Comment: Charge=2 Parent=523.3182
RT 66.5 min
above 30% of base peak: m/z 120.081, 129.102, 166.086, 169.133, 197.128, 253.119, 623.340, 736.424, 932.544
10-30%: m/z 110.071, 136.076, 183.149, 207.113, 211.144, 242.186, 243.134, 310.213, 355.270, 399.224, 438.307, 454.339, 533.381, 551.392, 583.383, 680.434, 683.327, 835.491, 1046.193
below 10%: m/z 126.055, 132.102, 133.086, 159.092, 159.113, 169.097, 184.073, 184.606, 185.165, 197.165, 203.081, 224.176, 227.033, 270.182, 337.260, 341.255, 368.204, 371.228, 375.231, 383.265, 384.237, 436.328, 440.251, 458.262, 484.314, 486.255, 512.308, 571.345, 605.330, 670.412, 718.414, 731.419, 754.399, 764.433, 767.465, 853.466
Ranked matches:
  IPVIKIESF (near certain)
Modifications: none; Molecular formula: C51H84N10O13; Share of listed intensity explained: 69%; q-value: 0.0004; Protein's organism: Homo sapiens
Ion assignments: 166.09 -> y1, 253.12 -> y2, 623.34 -> y5, 736.42 -> y6, 835.49 -> y7, 932.54 -> y8, 211.14 -> b2, 310.21 -> b3, 551.39 -> b5, 605.33 -> y5-H2O, 718.41 -> y6-H2O, 458.26 -> y8-NH3^2, 533.38 -> b5-H2O, 183.15 -> a2, 169.13 -> int PV-CO, 197.13 -> int PV, 242.19 -> int IK, 243.13 -> int IE, 341.26 -> int VIK, 355.27 -> int IKI, 371.23 -> int KIE, 438.31 -> int PVIK, 454.34 -> int VIKI, 484.31 -> int IKIE, 680.43 -> int PVIKIE, 120.08 -> imm. F

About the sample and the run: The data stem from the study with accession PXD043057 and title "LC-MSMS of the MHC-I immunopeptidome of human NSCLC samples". Taxonomy: Homo sapiens. Conditions of this sample: material: lung tumor tissue; clinical group: non-small cell lung carcinoma; extract: MHC class I immunoprecipitation (W6/32), eluted peptides. No protease was used to prepare these peptides. These spectra were measured on orbitrap.